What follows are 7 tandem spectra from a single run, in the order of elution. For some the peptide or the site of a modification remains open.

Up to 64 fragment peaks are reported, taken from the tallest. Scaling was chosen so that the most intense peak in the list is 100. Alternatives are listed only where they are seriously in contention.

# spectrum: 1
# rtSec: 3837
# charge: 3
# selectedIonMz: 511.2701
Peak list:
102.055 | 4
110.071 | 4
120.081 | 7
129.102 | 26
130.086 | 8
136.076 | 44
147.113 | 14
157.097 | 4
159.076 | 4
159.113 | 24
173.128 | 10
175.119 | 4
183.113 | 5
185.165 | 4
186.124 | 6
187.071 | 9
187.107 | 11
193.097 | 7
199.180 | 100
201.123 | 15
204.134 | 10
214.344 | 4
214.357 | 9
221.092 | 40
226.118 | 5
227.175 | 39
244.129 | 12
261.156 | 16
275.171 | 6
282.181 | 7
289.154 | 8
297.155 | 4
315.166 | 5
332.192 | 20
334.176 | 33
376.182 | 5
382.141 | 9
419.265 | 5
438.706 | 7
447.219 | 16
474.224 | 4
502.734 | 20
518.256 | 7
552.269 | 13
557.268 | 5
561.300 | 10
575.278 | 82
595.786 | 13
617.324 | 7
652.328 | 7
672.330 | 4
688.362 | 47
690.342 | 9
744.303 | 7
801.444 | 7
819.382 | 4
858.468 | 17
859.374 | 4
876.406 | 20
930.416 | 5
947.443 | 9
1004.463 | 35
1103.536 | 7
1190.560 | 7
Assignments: 147.11 y1; 261.16 y2; 376.18 y3; 561.30 y5; 690.34 y6; 819.38 y7; 876.41 y8; 438.71 y8(2+); 947.44 y9; 474.22 y9(2+); 1004.46 y10; 502.73 y10(2+); 1103.54 y11; 552.27 y11(2+); 1190.56 y12; 595.79 y12(2+); 652.33 y13(2+); 129.10 y1-H2O; 130.09 y1-NH3; 244.13 y2-NH3; 672.33 y6-H2O; 859.37 y8-NH3; 930.42 y9-NH3; 297.16 int(NIS-H2O); 315.17 int(NIS); 102.06 Imm-E
Peptide matches:
1) INISVGAGEEGKDNK with an M+1 precursor [strong, 85%]
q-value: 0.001 | Neutral mass: 1530.788 Da (M+1 peak)

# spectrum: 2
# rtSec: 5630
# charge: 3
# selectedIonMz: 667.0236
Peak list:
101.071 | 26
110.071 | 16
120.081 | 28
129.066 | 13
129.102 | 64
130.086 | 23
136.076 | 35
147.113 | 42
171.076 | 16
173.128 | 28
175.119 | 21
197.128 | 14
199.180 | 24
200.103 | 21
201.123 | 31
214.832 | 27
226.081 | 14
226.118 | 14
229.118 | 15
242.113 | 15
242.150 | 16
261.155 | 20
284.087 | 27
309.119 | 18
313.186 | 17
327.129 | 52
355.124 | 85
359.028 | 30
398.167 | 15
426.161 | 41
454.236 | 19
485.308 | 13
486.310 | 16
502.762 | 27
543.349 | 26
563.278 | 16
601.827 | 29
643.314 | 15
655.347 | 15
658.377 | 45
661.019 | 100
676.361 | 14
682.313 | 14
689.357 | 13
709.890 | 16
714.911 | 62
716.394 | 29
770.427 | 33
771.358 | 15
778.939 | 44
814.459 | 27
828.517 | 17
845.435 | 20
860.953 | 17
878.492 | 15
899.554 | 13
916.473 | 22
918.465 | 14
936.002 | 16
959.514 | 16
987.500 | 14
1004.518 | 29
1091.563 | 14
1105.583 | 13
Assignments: 147.11 y1; 261.16 y2; 563.28 y5; 676.36 y6; 959.51 y9; 601.83 y11(2+); 714.91 y13(2+); 778.94 y14(2+); 814.46 y15(2+); 878.49 y17(2+); 936.00 y18(2+); 129.10 y1-H2O; 130.09 y1-NH3; 845.44 y8-NH3; 770.43 y14-NH3(2+); 226.08 b2-H2O; 284.09 b3-NH3; 355.12 b4-NH3; 426.16 b5-NH3; 709.89 b14-H2O(2+); 860.95 b17-H2O(2+); 918.47 b18-NH3(2+); 101.07 a1; 661.02 precursor-H2O(3+); 129.07 int(GA); 173.13 int(LS-CO); 200.10 int(AQ); 201.12 int(LS); 242.15 int(QI); 313.19 int(AQI)
Peptide matches:
1) QN[Deamidated]GAAQILSRPSVLSTNNK [very strong, 98%]
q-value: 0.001 | Neutral mass: 1998.049 Da

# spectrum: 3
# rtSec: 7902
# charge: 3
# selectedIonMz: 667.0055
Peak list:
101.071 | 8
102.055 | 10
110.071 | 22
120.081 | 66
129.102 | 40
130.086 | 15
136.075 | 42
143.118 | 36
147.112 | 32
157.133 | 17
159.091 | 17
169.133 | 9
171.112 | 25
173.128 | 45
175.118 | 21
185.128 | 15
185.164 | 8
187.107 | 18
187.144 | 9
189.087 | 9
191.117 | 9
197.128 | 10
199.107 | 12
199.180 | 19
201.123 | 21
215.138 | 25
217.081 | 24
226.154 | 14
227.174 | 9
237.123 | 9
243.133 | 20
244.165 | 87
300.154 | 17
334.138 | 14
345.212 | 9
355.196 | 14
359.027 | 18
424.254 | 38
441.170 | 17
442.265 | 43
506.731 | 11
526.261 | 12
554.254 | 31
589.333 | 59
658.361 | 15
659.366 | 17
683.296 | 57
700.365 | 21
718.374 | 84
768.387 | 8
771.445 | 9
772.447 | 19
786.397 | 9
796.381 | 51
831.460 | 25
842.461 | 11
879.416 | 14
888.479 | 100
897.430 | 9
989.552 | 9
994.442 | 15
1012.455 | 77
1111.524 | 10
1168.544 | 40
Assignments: 244.17 y2; 191.12 y3(2+); 718.37 y6; 831.46 y7; 888.48 y8; 441.17 b4; 554.25 b5; 1012.46 b9; 1111.52 b10; 1168.54 b11; 226.15 y2-H2O; 700.37 y6-H2O; 994.44 b9-H2O; 526.26 a5; 102.06 Imm-E; 110.07 Imm-H; 136.08 Imm-Y
Peptide matches:
1) YGYGLTEDIVGLAHEHKP [very weak, 35%]
Neutral mass: 1997.995 Da

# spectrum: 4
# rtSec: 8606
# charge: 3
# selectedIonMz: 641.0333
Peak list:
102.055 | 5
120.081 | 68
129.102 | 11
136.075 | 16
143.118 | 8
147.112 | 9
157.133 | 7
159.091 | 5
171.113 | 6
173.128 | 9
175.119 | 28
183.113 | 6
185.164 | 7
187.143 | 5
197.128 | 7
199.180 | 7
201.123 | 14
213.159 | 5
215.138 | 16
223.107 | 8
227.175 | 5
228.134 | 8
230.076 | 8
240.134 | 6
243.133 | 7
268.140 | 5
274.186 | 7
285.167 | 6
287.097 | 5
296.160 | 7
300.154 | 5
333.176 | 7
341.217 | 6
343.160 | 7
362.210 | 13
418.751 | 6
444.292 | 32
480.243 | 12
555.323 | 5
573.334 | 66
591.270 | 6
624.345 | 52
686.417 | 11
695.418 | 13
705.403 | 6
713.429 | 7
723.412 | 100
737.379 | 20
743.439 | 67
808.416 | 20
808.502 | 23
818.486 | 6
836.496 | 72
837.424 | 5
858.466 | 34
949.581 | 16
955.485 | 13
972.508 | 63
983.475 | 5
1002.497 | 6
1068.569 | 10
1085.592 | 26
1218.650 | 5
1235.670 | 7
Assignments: 147.11 y1; 624.35 y5; 723.41 y6; 362.21 y6(2+); 836.50 y7; 418.75 y7(2+); 949.58 y8; 972.51 b11; 1085.59 b12; 129.10 y1-H2O; 705.40 y6-H2O; 818.49 y7-H2O; 157.13 a2; 143.12 int(GL-CO); 171.11 int(GL); 173.13 int(LS-CO); 183.11 int(LS-H2O); 185.16 int(LV-CO); 199.18 int(LL-CO); 201.12 int(LS); 213.16 int(LV); 227.18 int(LL); 228.13 int(GLG); 120.08 Imm-F
Peptide matches:
1) ALSGLGMVVGSLLVSRFSK [moderate, 65%]
Neutral mass: 1920.078 Da

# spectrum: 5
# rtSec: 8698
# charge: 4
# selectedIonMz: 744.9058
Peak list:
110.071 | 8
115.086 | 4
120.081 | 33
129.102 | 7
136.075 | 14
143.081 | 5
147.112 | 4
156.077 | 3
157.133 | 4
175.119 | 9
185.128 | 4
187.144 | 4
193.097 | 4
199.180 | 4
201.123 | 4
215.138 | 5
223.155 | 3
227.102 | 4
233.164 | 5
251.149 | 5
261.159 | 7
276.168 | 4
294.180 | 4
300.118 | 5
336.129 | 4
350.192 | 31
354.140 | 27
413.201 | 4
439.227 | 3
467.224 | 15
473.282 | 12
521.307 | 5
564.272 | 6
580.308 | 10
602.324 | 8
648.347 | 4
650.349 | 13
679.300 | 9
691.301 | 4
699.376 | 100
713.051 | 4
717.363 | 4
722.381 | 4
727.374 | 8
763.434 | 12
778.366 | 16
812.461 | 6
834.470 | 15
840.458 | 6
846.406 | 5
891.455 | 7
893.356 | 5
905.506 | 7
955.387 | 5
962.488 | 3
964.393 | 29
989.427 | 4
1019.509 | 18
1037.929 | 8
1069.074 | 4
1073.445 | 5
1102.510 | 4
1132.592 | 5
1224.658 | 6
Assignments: 175.12 y1; 473.28 y4; 602.32 y5; 699.38 y6; 350.19 y6(2+); 812.46 y7; 1224.66 y11; 1069.07 y20(2+); 713.05 y20(3+); 354.14 b3; 467.22 b4; 580.31 b5; 727.37 b6; 840.46 b7; 722.38 b20(3+); 336.13 b3-H2O; 439.23 a4; 201.12 int(IS); 223.16 int(HI-CO); 227.10 int(PE); 233.16 int(LF-CO); 251.15 int(HI); 261.16 int(LF); 300.12 int(PSD); 413.20 int(PSDL); 110.07 Imm-H; 120.08 Imm-F
Peptide matches:
1) TDHILFISAGAFHLSK[Methyl]PSDLIPELQGR [very weak, 25%]
2) TDHILFISAGAFHLSKPSD[Methyl]LIPELQGR [very weak, 5%]
These differ only in where the modification sits.
Neutral mass: 2975.594 Da

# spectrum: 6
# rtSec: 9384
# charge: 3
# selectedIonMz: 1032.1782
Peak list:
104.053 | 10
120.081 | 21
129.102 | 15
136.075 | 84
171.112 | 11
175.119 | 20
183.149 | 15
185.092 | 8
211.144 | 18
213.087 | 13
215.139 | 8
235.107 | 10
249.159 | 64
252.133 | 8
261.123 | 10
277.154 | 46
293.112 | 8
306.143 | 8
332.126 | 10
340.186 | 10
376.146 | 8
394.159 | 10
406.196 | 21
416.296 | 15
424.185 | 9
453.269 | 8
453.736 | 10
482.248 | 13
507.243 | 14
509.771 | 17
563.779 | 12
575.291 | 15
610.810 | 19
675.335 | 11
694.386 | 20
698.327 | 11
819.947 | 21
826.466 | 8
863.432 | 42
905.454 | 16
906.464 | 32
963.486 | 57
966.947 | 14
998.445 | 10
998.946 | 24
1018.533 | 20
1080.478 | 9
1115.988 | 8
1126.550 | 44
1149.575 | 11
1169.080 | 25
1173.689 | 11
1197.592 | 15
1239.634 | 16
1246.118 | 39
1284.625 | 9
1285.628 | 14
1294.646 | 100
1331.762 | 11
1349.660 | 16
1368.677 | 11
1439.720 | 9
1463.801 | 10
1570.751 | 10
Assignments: 175.12 y1; 416.30 y3; 694.39 y5; 906.46 y7; 453.74 y7(2+); 963.49 y8; 482.25 y8(2+); 1126.55 y9; 563.78 y9(2+); 1239.63 y10; 1368.68 y11; 1439.72 y12; 1169.08 y20(2+); 1197.59 y21(2+); 1246.12 y22(2+); 1294.65 y23(2+); 277.15 b2; 406.20 b3; 507.24 b4; 1285.63 y23-H2O(2+); 249.16 a2; 185.09 int(PD-CO); 213.09 int(PD); 252.13 int(PPG); 293.11 int(YE); 376.15 int(PDY); 394.16 int(YET); 104.05 Imm-M; 136.08 Imm-Y
Peptide matches:
1) LYETPPGPPVT[Formyl]TQVM[Oxidation]AELYGPDYDKLR [weak, 40%]
2) LYETPPGPPVTT[Formyl]QVM[Oxidation]AELYGPDYDKLR [weak, 40%]
These differ only in where the modification sits.
Neutral mass: 3093.513 Da

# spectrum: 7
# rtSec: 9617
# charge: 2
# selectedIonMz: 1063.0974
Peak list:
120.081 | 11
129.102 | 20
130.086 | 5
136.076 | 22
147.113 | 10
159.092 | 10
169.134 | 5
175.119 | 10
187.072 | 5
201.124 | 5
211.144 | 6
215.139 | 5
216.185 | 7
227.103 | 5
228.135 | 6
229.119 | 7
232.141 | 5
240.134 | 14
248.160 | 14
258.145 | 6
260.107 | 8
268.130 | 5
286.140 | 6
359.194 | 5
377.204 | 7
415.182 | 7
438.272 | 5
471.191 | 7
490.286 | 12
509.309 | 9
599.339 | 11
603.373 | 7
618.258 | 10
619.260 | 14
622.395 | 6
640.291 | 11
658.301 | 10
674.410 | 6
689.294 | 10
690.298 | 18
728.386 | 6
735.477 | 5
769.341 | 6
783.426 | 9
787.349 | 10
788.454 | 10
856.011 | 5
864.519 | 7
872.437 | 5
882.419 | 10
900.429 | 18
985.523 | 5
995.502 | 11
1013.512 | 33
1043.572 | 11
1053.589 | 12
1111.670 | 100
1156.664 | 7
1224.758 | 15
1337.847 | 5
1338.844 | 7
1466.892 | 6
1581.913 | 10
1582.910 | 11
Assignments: 147.11 y1; 248.16 y2; 377.20 y3; 490.29 y4; 603.37 y5; 674.41 y6; 788.45 y7; 1111.67 y10; 1224.76 y11; 1337.85 y12; 1466.89 y13; 1581.91 y14; 187.07 b2; 286.14 b3; 415.18 b4; 658.30 b6; 787.35 b7; 900.43 b8; 1013.51 b9; 129.10 y1-H2O; 130.09 y1-NH3; 359.19 y3-H2O; 268.13 b3-H2O; 640.29 b6-H2O; 769.34 b7-H2O; 882.42 b8-H2O; 995.50 b9-H2O; 258.15 a3; 872.44 a8; 985.52 a9; 1053.59 precursor-H2O(2+); 201.12 int(VE-CO); 211.14 int(IP); 228.14 int(LN); 229.12 int(VE); 438.27 int(PLLN); 509.31 int(PLLNA); 622.40 int(PLLNAI); 1338.84 y12+i; 1582.91 y14+i
Peptide matches:
1) EGVEKDELIPLLNAILETK with an M+1 precursor [very strong, 99%]
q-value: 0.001 | Neutral mass: 2124.180 Da (M+1 peak)

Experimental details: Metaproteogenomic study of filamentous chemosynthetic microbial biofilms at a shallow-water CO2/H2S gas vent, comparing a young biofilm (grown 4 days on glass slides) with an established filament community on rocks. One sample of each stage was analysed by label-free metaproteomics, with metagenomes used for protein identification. The digest was prepared with trypsin.